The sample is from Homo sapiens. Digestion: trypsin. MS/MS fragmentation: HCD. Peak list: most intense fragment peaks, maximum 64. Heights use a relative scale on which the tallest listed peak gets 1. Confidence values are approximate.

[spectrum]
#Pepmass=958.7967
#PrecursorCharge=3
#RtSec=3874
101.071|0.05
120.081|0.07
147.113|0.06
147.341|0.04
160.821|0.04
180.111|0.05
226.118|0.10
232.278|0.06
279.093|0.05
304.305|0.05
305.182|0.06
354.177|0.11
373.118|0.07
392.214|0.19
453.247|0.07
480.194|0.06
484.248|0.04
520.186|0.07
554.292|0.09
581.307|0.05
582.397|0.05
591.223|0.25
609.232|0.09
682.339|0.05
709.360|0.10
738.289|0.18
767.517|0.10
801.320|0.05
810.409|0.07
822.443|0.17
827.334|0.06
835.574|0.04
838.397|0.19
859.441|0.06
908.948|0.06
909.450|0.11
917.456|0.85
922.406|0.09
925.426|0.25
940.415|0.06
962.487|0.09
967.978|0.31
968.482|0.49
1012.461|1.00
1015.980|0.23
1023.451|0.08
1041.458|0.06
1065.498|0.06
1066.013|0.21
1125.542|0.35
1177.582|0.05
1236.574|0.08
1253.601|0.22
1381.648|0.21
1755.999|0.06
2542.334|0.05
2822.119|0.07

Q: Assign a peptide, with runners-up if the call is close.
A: ETC[+57.0215]FAFALTPQQVQQISSSMDISGTK (99%)

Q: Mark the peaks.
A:
ion	m/z
y1	147.113
y3	305.182
y4	392.214
y8	838.397
y9	925.426
y10	1012.461
y11	1125.542
y12	1253.601
y13	1381.648
y17^2+	917.456
y18^2+	967.978
b5	609.232
b7	827.334
b8	940.415
b9	1041.458
y12-NH3	1236.574
y13-H2O^2+	682.339
y17-NH3^2+	908.948
b3-H2O	373.118
b4-H2O	520.186
b5-H2O	591.223
b6-H2O	738.289
b8-H2O	922.406
b9-H2O	1023.451
int PQ	226.118
int PQQ	354.177
int PQQV	453.247
int TC[+57.0215]FA	480.194
int QQVQ	484.248
int PQQVQ	581.307
int PQQVQQ	709.360
imm. Q	101.071
imm. F	120.081
y17-NH3^2+ M+1	909.450
y18^2+ M+1	968.482